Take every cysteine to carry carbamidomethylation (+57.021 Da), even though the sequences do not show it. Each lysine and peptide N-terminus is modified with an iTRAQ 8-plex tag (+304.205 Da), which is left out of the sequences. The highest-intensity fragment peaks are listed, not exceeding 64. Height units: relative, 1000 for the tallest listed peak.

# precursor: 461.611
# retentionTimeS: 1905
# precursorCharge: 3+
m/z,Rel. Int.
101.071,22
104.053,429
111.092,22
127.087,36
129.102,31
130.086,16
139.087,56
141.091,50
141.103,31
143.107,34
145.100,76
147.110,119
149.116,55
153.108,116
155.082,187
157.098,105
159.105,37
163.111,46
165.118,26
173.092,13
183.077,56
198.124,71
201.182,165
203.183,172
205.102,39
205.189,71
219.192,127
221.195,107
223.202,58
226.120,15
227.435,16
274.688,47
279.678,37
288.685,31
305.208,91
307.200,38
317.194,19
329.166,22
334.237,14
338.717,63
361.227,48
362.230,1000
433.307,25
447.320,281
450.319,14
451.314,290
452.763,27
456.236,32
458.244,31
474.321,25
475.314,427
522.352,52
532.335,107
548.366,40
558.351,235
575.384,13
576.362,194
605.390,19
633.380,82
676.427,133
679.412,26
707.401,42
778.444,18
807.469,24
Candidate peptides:
* GITMAT[Dehydrated]AK	probable
Modifications: dehydration on T6; Bonds covered: 7 of 7; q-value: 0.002
Fragment annotation:
- 451.314: y1 +K
- 522.352: y2 +A
- 605.390: y3 +T[Dehydrated]
- 676.427: y4 +A
- 338.717: y4++
- 807.469: y5 +M
- 362.230: b1 +G
- 475.314: b2 +I
- 576.362: b3 +T
- 707.401: b4 +M
- 778.444: b5 +A
- 433.307: y1-H2O
- 558.351: b3-H2O
- 334.237: a1
- 447.320: a2
- 548.366: a3
- 679.412: a4
- 127.087: int. AT[Dehydrated]-CO
- 155.082: int. AT[Dehydrated]
- 104.053: Imm-M
- 305.208: tag ion

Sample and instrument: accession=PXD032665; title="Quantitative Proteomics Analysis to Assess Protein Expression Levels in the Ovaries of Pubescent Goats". Sample source (organism): Capra hircus. Sample conditions: strain: Anhui white goat; material: ovary; itraq mix: prepubertal and pubertal ovaries. Enzyme: trypsin. The mass spectrometer was Q Exactive HF.